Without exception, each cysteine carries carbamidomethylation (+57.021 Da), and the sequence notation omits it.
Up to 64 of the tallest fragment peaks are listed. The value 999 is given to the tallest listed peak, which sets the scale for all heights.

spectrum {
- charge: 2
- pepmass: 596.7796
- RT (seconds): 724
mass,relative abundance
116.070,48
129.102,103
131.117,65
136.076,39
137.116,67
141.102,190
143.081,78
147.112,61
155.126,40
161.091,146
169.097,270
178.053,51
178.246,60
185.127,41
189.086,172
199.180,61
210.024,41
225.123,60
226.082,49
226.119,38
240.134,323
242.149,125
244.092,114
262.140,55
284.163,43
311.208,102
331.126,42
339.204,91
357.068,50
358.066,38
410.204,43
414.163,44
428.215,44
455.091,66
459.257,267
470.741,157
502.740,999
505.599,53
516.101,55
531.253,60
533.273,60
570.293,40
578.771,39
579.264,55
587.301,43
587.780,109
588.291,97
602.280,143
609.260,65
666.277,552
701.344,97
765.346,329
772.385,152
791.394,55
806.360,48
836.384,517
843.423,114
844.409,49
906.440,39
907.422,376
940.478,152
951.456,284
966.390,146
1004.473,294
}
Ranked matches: {"STPAAVGAM[Oxidation]EDK": "firm"}
Modifications: oxidation on M9; Mass error: +0.4 ppm; Intensity explained: 69%; Bonds covered: 8 of 11; Protein's organism: Homo sapiens; Precursor neutral mass: 1191.545 Da
Identified fragments:
m/z 129.102: y1-H2O
m/z 141.102: internal PA-CO
m/z 143.081: internal AA
m/z 147.112: y1
m/z 161.091: a2
m/z 169.097: internal PA
m/z 189.086: b2
m/z 240.134: internal PAA
m/z 242.149: internal AAV
m/z 262.140: y2
m/z 339.204: internal PAAV
m/z 410.204: b5-H2O
m/z 428.215: b5
m/z 470.741: y10-CH4SO^2
m/z 502.740: y10^2
m/z 587.780: parent-H2O^2
m/z 602.280: y6-CH4SO
m/z 609.260: y5
m/z 666.277: y6
m/z 701.344: y7-CH4SO
m/z 765.346: y7
m/z 772.385: y8-CH4SO
m/z 836.384: y8
m/z 843.423: y9-CH4SO
m/z 907.422: y9
m/z 940.478: y10-CH4SO
m/z 1004.473: y10

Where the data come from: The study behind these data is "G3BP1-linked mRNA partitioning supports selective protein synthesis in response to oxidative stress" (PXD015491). Sampled organism(s): Homo sapiens. Conditions of this sample: strain: PC-3; material: cells; extract: streptavidin pull-down of APEX-biotinylated proteins; silac mix: light empty-vector APEX control and heavy APEX-G3BP1. The enzyme used for digestion was trypsin. Fragmentation: HCD; instrument: Orbitrap Fusion Lumos.